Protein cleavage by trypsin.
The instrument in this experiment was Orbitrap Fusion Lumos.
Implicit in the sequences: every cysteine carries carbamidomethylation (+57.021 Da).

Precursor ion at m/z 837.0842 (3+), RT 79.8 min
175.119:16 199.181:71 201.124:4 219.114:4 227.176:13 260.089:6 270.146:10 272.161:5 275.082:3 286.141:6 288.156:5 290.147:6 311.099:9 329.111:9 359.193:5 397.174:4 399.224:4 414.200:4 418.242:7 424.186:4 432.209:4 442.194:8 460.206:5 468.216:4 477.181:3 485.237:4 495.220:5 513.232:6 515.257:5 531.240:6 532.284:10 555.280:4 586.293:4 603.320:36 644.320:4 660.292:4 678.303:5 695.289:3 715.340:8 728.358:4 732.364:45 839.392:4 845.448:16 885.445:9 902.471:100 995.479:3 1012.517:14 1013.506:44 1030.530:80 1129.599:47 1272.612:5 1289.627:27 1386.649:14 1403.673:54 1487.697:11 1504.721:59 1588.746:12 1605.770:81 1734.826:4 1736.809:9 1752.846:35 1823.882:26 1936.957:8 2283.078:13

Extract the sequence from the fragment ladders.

The precursor, m/z 837.0842 with charge state 3+, has neutral mass 2508.231 Da.

y ladder as read from the C-terminus, with water plus a proton (19.018) as the base:
y1 175.119: +156.101 = R
y2 290.147: +115.028 = D
y3 418.242: +128.095 = K
y4 532.284: +114.042 = N
y5 603.320: +71.036 = A
y6 732.364: +129.044 = E
y7 845.448: +113.084 = L/I
y8 902.471: +57.023 = G
y9 1030.530: +128.059 = Q
y10 1129.599: +99.069 = V
y11 1289.627: +160.028 = C(+57.02)
y12 1403.673: +114.046 = N
y13 1504.721: +101.048 = T
y14 1605.770: +101.049 = T
y15 1752.846: +147.076 = F
y16 1823.882: +71.036 = A
y17 1936.957: +113.075 = L/I
y(n) 2283.078: +346.121 = a gap consistent with C(+57.02) + W
How far from the last y ion to MH+? 226.16 = a mass that would fit L/I + L/I

b-ion series, N-terminus onward, starting at 1.007 (a proton):
b2 227.176: +226.169 = a mass that would fit L/I + L/I
b4 399.224: +172.048 = a gap consistent with D + G

b 399.224 plus y 1936.957 differs from the neutral mass plus two protons by 174.06 = a mass that would fit S + S

The steps fix <226.169><172.048><174.06>LAFTTNCVQGLEANKDR, where a mass stands for residues that they leave open. I and L are not distinguished.

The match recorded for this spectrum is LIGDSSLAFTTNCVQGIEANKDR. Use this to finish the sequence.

226.169: LI, 226.168 by calculation
172.048: GD, 172.048 by calculation
174.06: SS, 174.064 by calculation
Whole peptide: calculated 2508.228 Da, measured 2508.231.

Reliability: firm
Peak identities: 902.471 [y8], 1605.770 [y14], 1030.530 [y9], 199.181 [a2], 1504.721 [y13], 1403.673 [y12], 1129.599 [y10], 732.364 [y6], 1013.506 [y9-17], 603.320 [y5], 1752.846 [y15], 1289.627 [y11], 1823.882 [y16], 845.448 [y7], 175.119 [y1], 1386.649 [y12-17], 227.176 [b2], 2283.078 [y21], 1588.746 [y14-17], 1487.697 [y13-17], 270.146 [internal SSL-18], 532.284 [y4], 885.445 [y8-17], 715.340 [y6-17], 1936.957 [y17], 418.242 [y3], 290.147 [y2], 286.141 [internal IGD], 260.089 [internal GDS], 288.156 [internal SSL], 515.257 [y4-17], 1272.612 [y11-17], 272.161 [internal SLA], 359.193 [internal SSLA], 399.224 [b4], 1734.826 [y15-18], 219.114 [internal AF], 555.280 [b6-18], 201.124 [internal SL], 586.293 [y5-17], 275.082 [internal NC]